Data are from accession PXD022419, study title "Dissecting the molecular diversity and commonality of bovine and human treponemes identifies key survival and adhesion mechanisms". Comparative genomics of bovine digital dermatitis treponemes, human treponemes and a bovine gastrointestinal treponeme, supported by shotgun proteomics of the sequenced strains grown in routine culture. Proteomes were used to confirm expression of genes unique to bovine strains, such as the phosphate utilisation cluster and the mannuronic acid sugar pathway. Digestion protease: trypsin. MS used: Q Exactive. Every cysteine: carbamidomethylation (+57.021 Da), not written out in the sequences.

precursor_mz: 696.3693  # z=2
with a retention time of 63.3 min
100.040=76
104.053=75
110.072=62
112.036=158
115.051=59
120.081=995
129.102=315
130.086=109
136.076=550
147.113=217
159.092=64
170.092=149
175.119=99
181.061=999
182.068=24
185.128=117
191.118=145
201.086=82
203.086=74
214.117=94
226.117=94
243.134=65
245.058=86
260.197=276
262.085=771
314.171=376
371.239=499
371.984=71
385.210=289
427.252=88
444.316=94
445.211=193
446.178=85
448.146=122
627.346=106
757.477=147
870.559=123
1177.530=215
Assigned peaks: y1 147.11 | y2 260.20 | y4 444.32 | y7 757.48 | y8 870.56 | b2 262.09 | y1-H2O 129.10 | y1-NH3 130.09 | b2-NH3 245.06 | internal-EIA 314.17 | internal-EIAL 427.25 | internal-MEIA 445.21 | Imm-M 104.05
Putative peptide: NM(ox)MEIALEAIIK - almost certain
Calculated mass: 1390.7200 Da
Error: +2.9 ppm
Bond coverage: 6 of 11
Protein: Uridine phosphorylase (deoD, S6A9A9)
Protein positions: 222-233
Stretches of unproven order: N1-M2, M3-E4, A6-E8, A9-I10